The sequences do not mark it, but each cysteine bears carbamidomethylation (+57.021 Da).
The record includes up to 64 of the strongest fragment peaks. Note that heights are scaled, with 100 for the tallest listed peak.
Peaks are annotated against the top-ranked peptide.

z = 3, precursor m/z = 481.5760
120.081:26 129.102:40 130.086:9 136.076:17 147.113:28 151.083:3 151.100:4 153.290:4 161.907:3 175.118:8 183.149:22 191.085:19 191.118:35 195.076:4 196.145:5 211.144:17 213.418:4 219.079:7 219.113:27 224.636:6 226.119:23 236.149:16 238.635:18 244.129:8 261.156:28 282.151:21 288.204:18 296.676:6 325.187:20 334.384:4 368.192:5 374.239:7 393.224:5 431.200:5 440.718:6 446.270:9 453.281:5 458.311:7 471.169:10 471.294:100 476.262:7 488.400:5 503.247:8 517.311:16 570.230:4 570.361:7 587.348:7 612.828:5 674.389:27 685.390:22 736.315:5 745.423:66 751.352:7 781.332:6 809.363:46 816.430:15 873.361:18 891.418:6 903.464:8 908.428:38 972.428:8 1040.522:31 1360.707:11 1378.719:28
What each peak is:
m/z 129.102: y1-H2O
m/z 130.086: y1-NH3
m/z 147.113: y1
m/z 191.085: a2
m/z 219.079: b2
m/z 226.119: b3-CH4SO
m/z 236.149: y4++
m/z 244.129: y2-NH3
m/z 261.156: y2
m/z 325.187: internal PLN
m/z 374.239: y3
m/z 393.224: internal AAIH
m/z 453.281: y4-H2O
m/z 471.169: internal HSMD
m/z 471.294: y4
m/z 476.262: b5-CH4SO
m/z 570.361: y5
m/z 612.828: y11++
m/z 685.390: y6
m/z 809.363: b8-CH4SO
m/z 816.430: y7
m/z 873.361: b8
m/z 903.464: y8
m/z 908.428: b9-CH4SO
m/z 972.428: b9
m/z 1040.522: y9
Matches: {"M(ox)AAIHSMDVPLNK": "99%"}
Chemical formula: C61H103N17O19S2
Theoretical neutral mass: 1441.7058 Da
Precursor error: +0.3 ppm
Bonds covered: 10 of 12
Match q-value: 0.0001
Protein: Choline/ethanolamine kinase isoform X1 (LOC113498523, A0A7E5W153)
Residues: 198-210
Organism: Trichoplusia ni
Stretches of unproven order: M1-A2, A3-I4

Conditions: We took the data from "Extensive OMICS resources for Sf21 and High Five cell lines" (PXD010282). Species listed for the study: Spodoptera frugiperda and Trichoplusia ni. Conditions of this sample: strain: High Five; material: cells; extract: tryptic peptides, high pH reversed-phase prefractionated; method: MaxQuant Andromeda peak list, HCD FTMS. Cleaved with trypsin. Fragment m/z values are singly charged equivalents where a charge could be assigned, and as recorded otherwise.